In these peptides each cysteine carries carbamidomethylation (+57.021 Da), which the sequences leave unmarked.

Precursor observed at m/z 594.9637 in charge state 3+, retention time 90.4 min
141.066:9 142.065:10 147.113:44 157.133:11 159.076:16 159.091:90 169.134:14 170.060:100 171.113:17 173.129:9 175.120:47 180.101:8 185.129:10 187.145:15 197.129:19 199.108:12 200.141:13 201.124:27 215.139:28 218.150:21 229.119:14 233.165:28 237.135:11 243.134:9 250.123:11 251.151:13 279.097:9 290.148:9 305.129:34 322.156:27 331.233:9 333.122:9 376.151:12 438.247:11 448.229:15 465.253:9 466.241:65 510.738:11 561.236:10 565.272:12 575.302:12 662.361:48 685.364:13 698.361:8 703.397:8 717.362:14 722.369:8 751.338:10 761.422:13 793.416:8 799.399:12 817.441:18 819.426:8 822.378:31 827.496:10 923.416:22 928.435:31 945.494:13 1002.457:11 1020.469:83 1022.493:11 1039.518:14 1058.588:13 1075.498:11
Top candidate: WYDLM[+15.9949]IQNKDELAK
Estimated confidence: high
Close rivals: none in contention
Formula: C80H123N19O25S
Bonds covered: 9 of 13
Precursor neutral mass: 1781.869 Da
Stretches of unproven order: W1-Y2, D3-M5, D10-E11
Annotated peaks:
- y1, 147.113
- y2, 218.150
- y3, 331.233
- y5, 575.302
- y6, 703.397
- y7, 817.441
- y8, 945.494
- y9, 1058.588
- y12 2+, 717.362
- y2-H2O, 200.141
- y2-NH3, 201.124
- y12-CH4SO 2+, 685.364
- a2, 322.156
- int. DLM[+15.9949], 376.151
- immonium W, 159.091

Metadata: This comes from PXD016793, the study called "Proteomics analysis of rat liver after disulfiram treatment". The biological material was derived from Rattus norvegicus. Recorded for this sample: strain: Sprague-Dawley; material: liver; treatment: none (standard diet alone); dose: 0 mg/kg body weight; medium: standard diet; time: 12 weeks. Protease for the digest: trypsin. The fragmentation method was HCD, and the measurements were made on Q Exactive.